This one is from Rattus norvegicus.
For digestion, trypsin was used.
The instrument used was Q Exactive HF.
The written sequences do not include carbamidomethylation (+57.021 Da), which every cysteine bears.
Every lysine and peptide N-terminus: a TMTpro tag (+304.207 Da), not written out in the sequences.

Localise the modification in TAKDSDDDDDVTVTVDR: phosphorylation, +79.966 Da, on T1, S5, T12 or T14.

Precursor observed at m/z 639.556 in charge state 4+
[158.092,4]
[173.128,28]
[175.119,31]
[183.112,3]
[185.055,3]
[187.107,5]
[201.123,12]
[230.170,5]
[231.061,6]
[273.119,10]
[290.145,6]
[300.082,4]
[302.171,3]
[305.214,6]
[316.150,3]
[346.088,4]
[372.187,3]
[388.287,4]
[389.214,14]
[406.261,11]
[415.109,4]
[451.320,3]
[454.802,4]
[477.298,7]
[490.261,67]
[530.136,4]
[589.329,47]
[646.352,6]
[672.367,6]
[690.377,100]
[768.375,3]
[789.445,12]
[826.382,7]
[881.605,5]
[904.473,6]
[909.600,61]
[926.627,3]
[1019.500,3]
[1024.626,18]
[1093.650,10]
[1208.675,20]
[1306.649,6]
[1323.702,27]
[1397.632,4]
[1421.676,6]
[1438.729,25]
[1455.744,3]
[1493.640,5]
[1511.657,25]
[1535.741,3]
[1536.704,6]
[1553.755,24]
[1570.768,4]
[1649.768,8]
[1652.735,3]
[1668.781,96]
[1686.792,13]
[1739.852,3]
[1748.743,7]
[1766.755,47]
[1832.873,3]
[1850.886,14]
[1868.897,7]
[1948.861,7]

The observation of b1+ at 406.261, b3+ at 909.600 and b4+ at 1024.626 is consistent with S5 and inconsistent with T1. Modification at S5 explains y6+ at 690.377, y7+ at 789.445 and b10+ at 1766.755; modification at T12 does not. S5 fits y4+ at 490.261, y5+ at 589.329 and y6+ at 690.377; the alternative, T14, fails to. The modified residue is S5: TAKDS(ph)DDDDDVTVTVDR.

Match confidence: very strong, 99%
Assignments:
- y1-NH3+, 158.092
- int(VT-CO), 173.128
- y1+, 175.119
- int(VT-H2O), 183.112
- int(VT), 201.123
- int(DD), 231.061
- y2-NH3+, 273.119
- y2+, 290.145
- int(TVT), 302.171
- whole tag, 305.214
- int(DVT), 316.150
- int(DDD), 346.088
- y3-NH3+, 372.187
- y3+, 389.214
- b1+, 406.261
- b2+, 477.298
- y4+, 490.261
- y5+, 589.329
- y6-H2O+, 672.367
- y6+, 690.377
- y7+, 789.445
- a3+, 881.605
- y8+, 904.473
- b3+, 909.600
- y9+, 1019.500
- b4+, 1024.626
- b5-H3PO4+, 1093.650
- b6-H3PO4+, 1208.675
- b6+, 1306.649
- b7-H3PO4+, 1323.702
- b7+, 1421.676
- b8-H3PO4+, 1438.729
- b8+, 1536.704
- b9-H3PO4+, 1553.755
- b10-H3PO4+, 1668.781
- b10-H2O+, 1748.743
- b10+, 1766.755
- b12-H3PO4+, 1868.897
- b12-H2O+, 1948.861